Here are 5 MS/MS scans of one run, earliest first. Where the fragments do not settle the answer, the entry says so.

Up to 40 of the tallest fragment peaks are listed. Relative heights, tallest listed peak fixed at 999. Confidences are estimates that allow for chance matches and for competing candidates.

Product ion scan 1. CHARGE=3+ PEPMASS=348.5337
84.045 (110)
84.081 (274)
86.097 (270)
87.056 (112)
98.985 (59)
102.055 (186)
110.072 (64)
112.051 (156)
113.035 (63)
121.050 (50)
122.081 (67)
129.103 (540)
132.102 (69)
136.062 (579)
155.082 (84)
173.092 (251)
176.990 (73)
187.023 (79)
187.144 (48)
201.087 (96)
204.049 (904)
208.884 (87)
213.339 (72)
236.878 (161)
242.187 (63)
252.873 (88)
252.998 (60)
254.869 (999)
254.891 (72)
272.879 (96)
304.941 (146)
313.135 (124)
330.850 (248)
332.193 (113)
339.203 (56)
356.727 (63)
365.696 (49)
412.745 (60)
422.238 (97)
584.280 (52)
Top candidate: KLNENIKNA
Estimated probability: 90%
Molecular formula: C44H78N14O15
Theoretical neutral mass: 1042.5771 Da
Bonds covered: 2 of 8
Organism: Homo sapiens
Neutral mass: 1042.579 Da
Residues whose order the peaks leave open: K1-L2, N3-I6, K7-A9
Annotated peaks:
84.045 (110) Imm-E-H2O
84.081 (274) Imm-K-NH3
86.097 (270) Imm-L/I
87.056 (112) Imm-N
98.985 (59) ?
102.055 (186) Imm-E
110.072 (64) ?
112.051 (156) ?
113.035 (63) ?
121.050 (50) ?
122.081 (67) ?
129.103 (540) ?
132.102 (69) ?
136.062 (579) ?
155.082 (84) ?
173.092 (251) ?
176.990 (73) ?
187.023 (79) ?
187.144 (48) ?
201.087 (96) ?
204.049 (904) ?
208.884 (87) ?
213.339 (72) ?
236.878 (161) ?
242.187 (63) b2
252.873 (88) ?
252.998 (60) ?
254.869 (999) ?
254.891 (72) ?
272.879 (96) ?
304.941 (146) ?
313.135 (124) ?
330.850 (248) ?
332.193 (113) y3
339.203 (56) b3-NH3
356.727 (63) ?
365.696 (49) ?
412.745 (60) ?
422.238 (97) ?
584.280 (52) ?

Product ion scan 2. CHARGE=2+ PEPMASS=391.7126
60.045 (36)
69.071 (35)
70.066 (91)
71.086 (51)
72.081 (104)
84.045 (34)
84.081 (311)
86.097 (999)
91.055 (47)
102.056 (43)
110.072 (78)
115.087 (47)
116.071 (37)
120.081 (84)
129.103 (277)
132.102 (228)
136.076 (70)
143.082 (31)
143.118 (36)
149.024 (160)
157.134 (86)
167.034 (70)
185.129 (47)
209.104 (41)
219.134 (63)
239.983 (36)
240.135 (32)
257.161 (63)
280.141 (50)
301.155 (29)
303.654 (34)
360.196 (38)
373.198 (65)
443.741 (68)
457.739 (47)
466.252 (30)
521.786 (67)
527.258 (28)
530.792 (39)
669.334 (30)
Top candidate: IAAHGNSL
Estimated probability: 85%
Molecular formula: C33H55N11O11
Theoretical neutral mass: 781.4083 Da
Bonds covered: 5 of 7
Neutral mass: 781.411 Da
Residues whose order the peaks leave open: H4-N6
Annotated peaks:
60.045 (36) Imm-S
69.071 (35) ?
70.066 (91) ?
71.086 (51) ?
72.081 (104) ?
84.045 (34) ?
84.081 (311) ?
86.097 (999) Imm-L/I
91.055 (47) ?
102.056 (43) ?
110.072 (78) Imm-H
115.087 (47) int. AA-CO
116.071 (37) ?
120.081 (84) ?
129.103 (277) ?
132.102 (228) y1
136.076 (70) ?
143.082 (31) int. AA
143.118 (36) ?
149.024 (160) ?
157.134 (86) a2
167.034 (70) ?
185.129 (47) b2
209.104 (41) int. AH
219.134 (63) y2
239.983 (36) ?
240.135 (32) ?
257.161 (63) ?
280.141 (50) int. AAH
301.155 (29) ?
303.654 (34) ?
360.196 (38) ?
373.198 (65) ?
443.741 (68) ?
457.739 (47) ?
466.252 (30) ?
521.786 (67) ?
527.258 (28) y5
530.792 (39) ?
669.334 (30) y7

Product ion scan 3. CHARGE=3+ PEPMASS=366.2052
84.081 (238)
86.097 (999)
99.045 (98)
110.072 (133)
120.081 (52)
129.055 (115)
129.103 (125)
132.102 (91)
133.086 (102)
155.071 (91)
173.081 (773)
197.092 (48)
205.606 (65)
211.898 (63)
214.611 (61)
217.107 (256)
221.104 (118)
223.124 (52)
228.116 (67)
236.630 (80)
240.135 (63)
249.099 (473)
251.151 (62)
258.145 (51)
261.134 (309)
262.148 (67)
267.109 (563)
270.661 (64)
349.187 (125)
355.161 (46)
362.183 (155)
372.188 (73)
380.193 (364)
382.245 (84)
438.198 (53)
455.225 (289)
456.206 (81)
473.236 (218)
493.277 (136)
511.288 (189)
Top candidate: KENTIEHLL
Estimated probability: 99%
Molecular formula: C48H81N13O16
Theoretical neutral mass: 1095.5924 Da
Bonds covered: 6 of 8
Organism: Homo sapiens
Neutral mass: 1095.594 Da
Residues whose order the peaks leave open: K1-E2, H7-L8
Annotated peaks:
84.081 (238) Imm-K-NH3
86.097 (999) Imm-L/I
99.045 (98) ?
110.072 (133) Imm-H
120.081 (52) ?
129.055 (115) ?
129.103 (125) ?
132.102 (91) y1
133.086 (102) ?
155.071 (91) ?
173.081 (773) ?
197.092 (48) ?
205.606 (65) ?
211.898 (63) ?
214.611 (61) ?
217.107 (256) ?
221.104 (118) ?
223.124 (52) ?
228.116 (67) b4-H2O++
236.630 (80) ?
240.135 (63) b2-H2O
249.099 (473) ?
251.151 (62) ?
258.145 (51) b2
261.134 (309) ?
262.148 (67) ?
267.109 (563) ?
270.661 (64) ?
349.187 (125) ?
355.161 (46) b3-NH3
362.183 (155) int. IEH-H2O
372.188 (73) b3
380.193 (364) int. IEH
382.245 (84) y3
438.198 (53) ?
455.225 (289) b4-H2O
456.206 (81) b4-NH3
473.236 (218) b4
493.277 (136) y4-H2O
511.288 (189) y4

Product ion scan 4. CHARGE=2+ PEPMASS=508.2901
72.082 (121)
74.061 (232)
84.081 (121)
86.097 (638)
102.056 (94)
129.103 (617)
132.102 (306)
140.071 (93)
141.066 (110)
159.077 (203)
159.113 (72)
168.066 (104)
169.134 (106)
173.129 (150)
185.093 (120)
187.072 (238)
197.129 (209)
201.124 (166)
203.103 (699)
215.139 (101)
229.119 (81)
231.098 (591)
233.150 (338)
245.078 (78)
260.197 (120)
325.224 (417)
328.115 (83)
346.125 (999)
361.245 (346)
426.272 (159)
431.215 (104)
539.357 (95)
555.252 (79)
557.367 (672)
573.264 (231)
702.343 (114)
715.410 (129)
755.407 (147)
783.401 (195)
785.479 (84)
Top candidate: TEDIPVKTL
Estimated probability: 99%
Molecular formula: C45H78N10O16
Theoretical neutral mass: 1014.5597 Da
Bonds covered: 6 of 8
Organism: Homo sapiens
Neutral mass: 1014.566 Da
Residues whose order the peaks leave open: T1-E2, P5-V6
Annotated peaks:
72.082 (121) Imm-V
74.061 (232) a1
84.081 (121) Imm-K-NH3
86.097 (638) Imm-L/I
102.056 (94) Imm-E
129.103 (617) ?
132.102 (306) y1
140.071 (93) ?
141.066 (110) ?
159.077 (203) ?
159.113 (72) ?
168.066 (104) ?
169.134 (106) int. PV-CO
173.129 (150) ?
185.093 (120) ?
187.072 (238) ?
197.129 (209) int. PV
201.124 (166) int. DI-CO
203.103 (699) a2
215.139 (101) y2-H2O
229.119 (81) int. DI
231.098 (591) b2
233.150 (338) y2
245.078 (78) int. ED
260.197 (120) ?
325.224 (417) int. PVK
328.115 (83) b3-H2O
346.125 (999) b3
361.245 (346) y3
426.272 (159) int. PVKT
431.215 (104) ?
539.357 (95) y5-H2O
555.252 (79) ?
557.367 (672) y5
573.264 (231) ?
702.343 (114) ?
715.410 (129) ?
755.407 (147) ?
783.401 (195) ?
785.479 (84) y7

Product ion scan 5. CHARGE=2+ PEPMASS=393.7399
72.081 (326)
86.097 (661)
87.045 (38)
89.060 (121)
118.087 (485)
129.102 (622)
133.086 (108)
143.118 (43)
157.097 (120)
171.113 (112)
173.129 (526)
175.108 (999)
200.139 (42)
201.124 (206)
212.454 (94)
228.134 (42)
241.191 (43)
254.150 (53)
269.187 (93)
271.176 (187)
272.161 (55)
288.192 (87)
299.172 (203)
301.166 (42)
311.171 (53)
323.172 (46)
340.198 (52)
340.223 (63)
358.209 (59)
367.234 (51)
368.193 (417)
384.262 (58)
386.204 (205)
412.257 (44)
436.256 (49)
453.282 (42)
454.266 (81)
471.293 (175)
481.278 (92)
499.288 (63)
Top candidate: SLAGGIIGV
Estimated probability: 75%
Could also be: GIQSLIGV (prob. 15%)
Different peptides fit this precursor.
Neutral mass: 785.465 Da
Annotated peaks (top candidate):
72.081 (326) Imm-V
86.097 (661) Imm-L/I
87.045 (38) ?
89.060 (121) ?
118.087 (485) y1
129.102 (622) ?
133.086 (108) ?
143.118 (43) int. GI-CO
157.097 (120) y2-H2O
171.113 (112) int. GI
173.129 (526) a2
175.108 (999) y2
200.139 (42) ?
201.124 (206) b2
212.454 (94) ?
228.134 (42) int. GGI
241.191 (43) ?
254.150 (53) b3-H2O
269.187 (93) ?
271.176 (187) ?
272.161 (55) b3
288.192 (87) y3
299.172 (203) int. LAGG
301.166 (42) ?
311.171 (53) b4-H2O
323.172 (46) ?
340.198 (52) ?
340.223 (63) ?
358.209 (59) a5
367.234 (51) ?
368.193 (417) b5-H2O
384.262 (58) ?
386.204 (205) b5
412.257 (44) ?
436.256 (49) ?
453.282 (42) ?
454.266 (81) ?
471.293 (175) a6
481.278 (92) b6-H2O
499.288 (63) b6

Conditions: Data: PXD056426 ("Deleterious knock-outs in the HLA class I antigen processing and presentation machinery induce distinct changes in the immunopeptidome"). Taxon: Homo sapiens. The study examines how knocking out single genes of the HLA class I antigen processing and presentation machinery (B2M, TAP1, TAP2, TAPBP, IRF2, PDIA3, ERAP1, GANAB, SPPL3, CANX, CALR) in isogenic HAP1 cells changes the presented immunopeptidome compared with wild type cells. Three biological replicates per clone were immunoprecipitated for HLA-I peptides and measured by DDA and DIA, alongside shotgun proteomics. Conditions of this sample: strain: HAP1; material: cultured cells; extract: HLA class I immunopeptides (W6/32 immunoprecipitation). Keep in mind that nobody digested this sample with a protease before measuring it. Tandem mass spectra were obtained on Q Exactive HF by means of HCD fragmentation.